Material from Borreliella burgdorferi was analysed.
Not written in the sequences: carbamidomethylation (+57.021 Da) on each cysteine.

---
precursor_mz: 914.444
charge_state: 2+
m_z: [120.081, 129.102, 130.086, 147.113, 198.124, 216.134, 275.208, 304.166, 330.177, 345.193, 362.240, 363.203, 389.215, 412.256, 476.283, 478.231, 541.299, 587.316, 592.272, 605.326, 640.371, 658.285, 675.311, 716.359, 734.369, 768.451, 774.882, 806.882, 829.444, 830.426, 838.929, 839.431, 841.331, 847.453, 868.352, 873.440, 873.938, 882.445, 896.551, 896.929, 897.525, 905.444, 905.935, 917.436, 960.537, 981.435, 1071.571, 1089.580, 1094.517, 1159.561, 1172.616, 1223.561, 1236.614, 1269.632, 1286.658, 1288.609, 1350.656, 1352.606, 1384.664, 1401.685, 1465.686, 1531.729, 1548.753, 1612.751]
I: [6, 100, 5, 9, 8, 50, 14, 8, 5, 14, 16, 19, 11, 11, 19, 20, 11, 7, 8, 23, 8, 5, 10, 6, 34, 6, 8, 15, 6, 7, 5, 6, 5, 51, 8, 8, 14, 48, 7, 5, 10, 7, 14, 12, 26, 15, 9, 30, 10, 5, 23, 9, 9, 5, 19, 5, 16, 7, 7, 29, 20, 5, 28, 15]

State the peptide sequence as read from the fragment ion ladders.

The neutral mass is 1826.873 Da for the 2+ precursor at m/z 914.444.

y ions, from the C-terminus, starting at water plus a proton (19.018):
y1 147.113: +128.095 = K
y2 275.208: +128.095 = K
y3 362.240: +87.032 = S
y4 476.283: +114.043 = N
y5 605.326: +129.043 = E
y6 734.369: +129.043 = E
y7 847.453: +113.084 = L/I
y8 960.537: +113.084 = L/I
y9 1089.580: +129.043 = E
y10 1236.614: +147.034 = M(+15.99)
y11 1350.656: +114.042 = N
y12 1465.686: +115.030 = D
y13 1612.751: +147.065 = F
Subtract the last y ion from the whole peptide (MH+): 215.13 = possibly K + S

b fragments, read from the N-terminus, starting with one proton (1.007):
b2 216.134: +215.127 = possibly K + S
b3 363.203: +147.069 = F
b4 478.231: +115.028 = D
b5 592.272: +114.041 = N
b7 868.352: +276.080 = possibly E + M(+15.99)
b8 981.435: +113.083 = L/I
b9 1094.517: +113.082 = L/I
b10 1223.561: +129.044 = E
b11 1352.606: +129.045 = E

Combined: {215.127}FDNM[Oxidation]ELLEENSKK. These steps give only the mass of each gap. Read L as L or I.

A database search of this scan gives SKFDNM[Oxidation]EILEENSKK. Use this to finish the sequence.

Gap 215.127 -> SK (215.127)
Total: 1826.872 Da calculated, 1826.873 Da from the precursor.

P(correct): 99%
Ions assigned: y1 (147.11) | y2 (275.21) | y3 (362.24) | y4 (476.28) | y5 (605.33) | y6 (734.37) | y7 (847.45) | y8 (960.54) | y9 (1089.58) | y10 (1236.61) | y11 (1350.66) | y12 (1465.69) | y13 (1612.75) | y13++ (806.88) | b2 (216.13) | b3 (363.20) | b4 (478.23) | b5 (592.27) | b7 (868.35) | b8 (981.44) | b9 (1094.52) | b10 (1223.56) | b11 (1352.61) | y1-H2O (129.10) | y1-NH3 (130.09) | y5-H2O (587.32) | y6-H2O (716.36) | y7-H2O (829.44) | y7-NH3 (830.43) | y9-H2O (1071.57) | y10-CH4SO (1172.62) | y11-CH4SO (1286.66) | y12-CH4SO (1401.69) | y13-CH4SO (1548.75) | y13-CH4SO++ (774.88) | b2-H2O (198.12) | b3-H2O (345.19) | b6-CH4SO (675.31) | b8-CH4SO (917.44) | b10-CH4SO (1159.56) | b11-CH4SO (1288.61) | prec-CH4SO++ (882.45) | prec-H2O++ (905.44) | prec-NH3++ (905.94) | int. NSK (330.18) | immonium F (120.08)